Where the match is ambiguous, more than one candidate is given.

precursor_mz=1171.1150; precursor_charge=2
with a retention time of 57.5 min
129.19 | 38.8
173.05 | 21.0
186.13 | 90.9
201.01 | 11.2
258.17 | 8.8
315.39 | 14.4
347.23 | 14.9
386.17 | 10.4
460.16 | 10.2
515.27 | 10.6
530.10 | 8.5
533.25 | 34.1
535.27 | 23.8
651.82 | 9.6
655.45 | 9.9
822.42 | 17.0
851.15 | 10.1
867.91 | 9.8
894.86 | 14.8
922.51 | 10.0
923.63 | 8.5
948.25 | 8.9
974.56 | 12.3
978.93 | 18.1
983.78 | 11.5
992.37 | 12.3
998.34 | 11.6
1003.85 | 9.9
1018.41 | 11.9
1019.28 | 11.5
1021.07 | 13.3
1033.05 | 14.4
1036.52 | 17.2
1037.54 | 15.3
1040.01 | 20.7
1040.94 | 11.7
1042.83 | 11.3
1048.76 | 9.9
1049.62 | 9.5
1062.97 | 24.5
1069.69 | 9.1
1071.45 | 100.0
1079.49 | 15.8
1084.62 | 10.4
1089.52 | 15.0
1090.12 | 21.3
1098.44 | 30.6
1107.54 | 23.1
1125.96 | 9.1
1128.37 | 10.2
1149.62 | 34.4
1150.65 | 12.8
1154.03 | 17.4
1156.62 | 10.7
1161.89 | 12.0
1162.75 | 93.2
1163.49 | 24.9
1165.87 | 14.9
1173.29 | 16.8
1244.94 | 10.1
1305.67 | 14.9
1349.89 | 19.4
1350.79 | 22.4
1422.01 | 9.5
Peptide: SLGKFC[Carbamidomethyl]EGLSILNRGSSGMTVK
Estimated confidence: fairly confident, 90%
Mods: carbamidomethylation on C6
Calculated mass: 2340.1930 Da
Error: +9.6 ppm
Observed mass: 2340.215 Da
Ions assigned: 347.23 -> y3 +TVK, 535.27 -> y5 +GM, 922.51 -> y9, 1036.52 -> y10 +N, 1149.62 -> y11 +L, 1071.45 -> y20^2+, 201.01 -> b2 +SL, 258.17 -> b3 +G, 386.17 -> b4 +K, 533.25 -> b5 +F, 822.42 -> b7 +C[Carbamidomethyl]E, 992.37 -> b9 +GL, 1079.49 -> b10 +S, 1305.67 -> b12 +IL, 1098.44 -> b21^2+, 129.19 -> y1-H2O, 515.27 -> b5-H2O, 974.56 -> b9-H2O, 173.05 -> a2, 1150.65 -> y11 isotope

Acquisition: Derived from Sus scrofa domesticus. Sample details: strain: Duroc; material: seminal plasma extracellular vesicles; method: nano-LC C18, Orbitrap Fusion Lumos, positive mode, data-dependent acquisition. Proteins were subjected to digestion with trypsin. Ions fragmented via HCD. Low-resolution MS/MS; allow 0.5 m/z on fragment masses.